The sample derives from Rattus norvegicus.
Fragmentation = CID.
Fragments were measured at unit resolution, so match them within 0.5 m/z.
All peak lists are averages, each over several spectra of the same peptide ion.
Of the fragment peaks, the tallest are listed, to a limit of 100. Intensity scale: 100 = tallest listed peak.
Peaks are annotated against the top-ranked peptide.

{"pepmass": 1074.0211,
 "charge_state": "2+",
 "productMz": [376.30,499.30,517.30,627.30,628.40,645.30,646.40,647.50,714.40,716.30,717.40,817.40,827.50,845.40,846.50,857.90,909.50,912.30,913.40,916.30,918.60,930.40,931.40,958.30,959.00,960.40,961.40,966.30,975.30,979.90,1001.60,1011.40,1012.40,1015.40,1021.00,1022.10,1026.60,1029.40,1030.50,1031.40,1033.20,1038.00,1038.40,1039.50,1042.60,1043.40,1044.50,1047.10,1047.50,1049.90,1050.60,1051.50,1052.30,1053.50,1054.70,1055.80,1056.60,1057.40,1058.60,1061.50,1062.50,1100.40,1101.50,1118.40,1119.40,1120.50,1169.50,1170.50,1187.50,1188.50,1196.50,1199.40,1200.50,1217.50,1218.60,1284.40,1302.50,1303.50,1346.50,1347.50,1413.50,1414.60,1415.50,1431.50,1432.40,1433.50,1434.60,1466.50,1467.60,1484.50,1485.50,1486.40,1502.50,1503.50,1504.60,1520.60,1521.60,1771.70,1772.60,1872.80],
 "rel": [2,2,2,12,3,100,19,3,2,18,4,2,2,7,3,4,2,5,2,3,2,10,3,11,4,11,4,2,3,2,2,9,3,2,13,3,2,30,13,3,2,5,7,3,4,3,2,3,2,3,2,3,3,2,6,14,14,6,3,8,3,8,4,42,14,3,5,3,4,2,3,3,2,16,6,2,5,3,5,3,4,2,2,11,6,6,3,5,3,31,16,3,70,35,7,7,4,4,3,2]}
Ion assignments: 376.30 (y3); 627.30 (b6); 628.40 (b6 isotope); 645.30 (y6); 646.40 (y6 isotope); 714.40 (b7); 716.30 (y7); 845.40 (y8); 846.50 (y8 isotope); 930.40 (b9); 931.40 (b9 isotope); 960.40 (y9); 961.40 (y9 isotope); 1011.40 (b10-H2O); 1012.40 (b10-H2O isotope); 1029.40 (b10); 1030.50 (b10 isotope); 1061.50 (y10); 1062.50 (y10 isotope); 1100.40 (y11-H2O); 1118.40 (y11); 1119.40 (y11 isotope); 1169.50 (b12-H2O); 1170.50 (b12-H2O isotope); 1187.50 (b12); 1188.50 (b12 isotope); 1199.40 (y12-H2O); 1217.50 (y12); 1218.60 (y12 isotope); 1302.50 (b13); 1303.50 (b13 isotope); 1346.50 (y13); 1347.50 (y13 isotope); 1431.50 (b14); 1432.40 (b14 isotope); 1484.50 (b15-H2O); 1485.50 (b15-H2O isotope); 1502.50 (b15 or y15-H2O); 1520.60 (y15); 1521.60 (y15 isotope); 1771.70 (b18); 1772.60 (b18 isotope); 1872.80 (b19)
Hits:
* VVISDISSEVGTDEAPGDTQK	99%
Bonds covered: 12 of 20
Order not shown by the fragments: V1-I6, P16-D18, Q20-K21